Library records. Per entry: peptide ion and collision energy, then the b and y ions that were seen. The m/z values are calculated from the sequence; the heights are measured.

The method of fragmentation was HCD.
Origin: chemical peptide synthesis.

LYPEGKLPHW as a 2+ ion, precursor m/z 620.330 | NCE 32
(205.0972,47%) [y1]
(277.1547,15%) [b2]
(342.1561,17%) [y2]
(433.7296,5%) [y7²⁺]
(439.2088,63%) [y3]
(482.2560,100%) [y8²⁺]
(552.2929,11%) [y4]
(563.7877,6%) [y9²⁺]
(737.4093,36%) [y6]
(866.4519,22%) [y7]
(963.5047,42%) [y8]

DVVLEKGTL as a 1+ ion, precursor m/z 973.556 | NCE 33
(215.1026,54%) [b2]
(233.1496,1%) [y2]
(314.1711,100%) [b3]
(418.2660,42%) [y4]
(427.2551,23%) [b4]
(547.3086,9%) [y5]
(556.2977,8%) [b5]
(660.3926,6%) [y6]
(741.4141,6%) [b7]
(842.4618,1%) [b8]

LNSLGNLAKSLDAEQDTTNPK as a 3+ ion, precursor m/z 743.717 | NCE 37
(147.1128,35%) [y1]
(228.1343,88%) [b2]
(244.1656,100%) [y2]
(315.1663,37%) [b3]
(358.2085,31%) [y3]
(459.2562,16%) [y4]
(560.3038,27%) [y5]
(675.3308,30%) [y6]
(759.3757,9%) [y14²⁺]
(803.3893,16%) [y7]
(932.4319,15%) [y8]
(1003.4691,23%) [y9]
(1118.4960,15%) [y10]
(1231.5801,10%) [y11]
(1318.6121,22%) [y12]
(1446.7070,9%) [y13]
(1517.7441,8%) [y14]